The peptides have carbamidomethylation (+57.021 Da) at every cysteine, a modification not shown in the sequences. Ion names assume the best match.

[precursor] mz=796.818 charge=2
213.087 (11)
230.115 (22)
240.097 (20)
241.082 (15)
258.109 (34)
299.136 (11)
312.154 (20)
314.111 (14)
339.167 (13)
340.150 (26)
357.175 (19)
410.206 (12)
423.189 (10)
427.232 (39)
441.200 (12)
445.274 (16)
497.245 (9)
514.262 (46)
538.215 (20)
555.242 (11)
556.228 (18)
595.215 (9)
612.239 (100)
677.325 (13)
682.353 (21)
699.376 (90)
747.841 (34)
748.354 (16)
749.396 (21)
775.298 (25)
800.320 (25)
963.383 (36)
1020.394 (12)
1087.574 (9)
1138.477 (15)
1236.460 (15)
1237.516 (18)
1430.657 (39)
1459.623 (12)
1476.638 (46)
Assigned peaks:
| m/z | ion |
|---|---|
| 612.239 | y5 |
| 775.298 | y6 |
| 1020.394 | y8 |
| 1236.460 | y10 |
| 258.109 | b2 |
| 357.175 | b3 |
| 514.262 | y5-H3PO4 |
| 595.215 | y5-NH3 |
| 677.325 | y6-H3PO4 |
| 1138.477 | y10-H3PO4 |
| 240.097 | b2-H2O |
| 241.082 | b2-NH3 |
| 339.167 | b3-H2O |
| 340.150 | b3-NH3 |
| 441.200 | b4-NH3 |
| 555.242 | b5-H2O |
| 556.228 | b5-NH3 |
| 800.320 | b7-H2O |
| 963.383 | b8-H2O |
| 230.115 | a2 |
| 747.841 | precursor-H3PO4^2 |
Sequence: QEVTDMNYPS[+79.9663]NKS (prob. 0.55) or QEVTDMNYPSNKS[+79.9663] (prob. 0.35)
Precursor neutral mass: 1591.621 Da

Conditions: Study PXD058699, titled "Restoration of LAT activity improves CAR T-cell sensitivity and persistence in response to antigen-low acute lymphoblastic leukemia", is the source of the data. The sample under study is from Homo sapiens. The digestion used trypsin. Note that the instrument was Q Exactive HF-X. The software merged each recognised isotope cluster into one peak at charge 1.